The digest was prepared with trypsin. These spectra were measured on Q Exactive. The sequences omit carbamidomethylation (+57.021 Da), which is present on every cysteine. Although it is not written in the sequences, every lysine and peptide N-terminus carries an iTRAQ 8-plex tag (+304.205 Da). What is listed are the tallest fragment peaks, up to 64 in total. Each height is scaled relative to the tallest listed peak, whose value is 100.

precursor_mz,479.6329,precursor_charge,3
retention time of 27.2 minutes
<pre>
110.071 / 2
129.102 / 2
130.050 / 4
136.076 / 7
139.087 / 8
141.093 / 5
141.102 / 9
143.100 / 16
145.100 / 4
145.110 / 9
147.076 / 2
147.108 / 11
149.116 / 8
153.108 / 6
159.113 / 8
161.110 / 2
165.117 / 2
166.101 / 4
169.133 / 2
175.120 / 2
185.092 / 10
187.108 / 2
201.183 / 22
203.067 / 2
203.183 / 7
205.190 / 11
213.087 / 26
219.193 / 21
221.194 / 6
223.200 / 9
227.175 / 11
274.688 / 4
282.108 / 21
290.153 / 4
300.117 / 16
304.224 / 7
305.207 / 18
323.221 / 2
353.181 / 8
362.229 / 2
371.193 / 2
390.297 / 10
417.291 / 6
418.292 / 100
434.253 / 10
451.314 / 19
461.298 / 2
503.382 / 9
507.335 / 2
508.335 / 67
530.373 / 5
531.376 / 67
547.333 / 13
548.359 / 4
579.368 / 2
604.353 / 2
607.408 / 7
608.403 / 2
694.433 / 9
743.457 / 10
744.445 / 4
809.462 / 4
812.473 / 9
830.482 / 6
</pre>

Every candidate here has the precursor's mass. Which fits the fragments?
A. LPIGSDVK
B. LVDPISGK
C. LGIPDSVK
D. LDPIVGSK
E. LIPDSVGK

It is E, LIPDSVGK. Totals of matched b and y ions: 3 for A, 3 for B, 2 for C, 4 for D and 9 for E.

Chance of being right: 0.99
Identified fragments:
159.113 internal SV-28
185.092 internal PD-28
187.108 internal SV
203.067 internal DS
213.087 internal PD
282.108 internal PDS-18
300.117 internal PDS
305.207 cleaved tag
390.297 a1
418.292 b1
451.314 y1
503.382 a2
508.335 y2
531.376 b2
607.408 y3
694.433 y4
743.457 b4
809.462 y5
812.473 b5-18
830.482 b5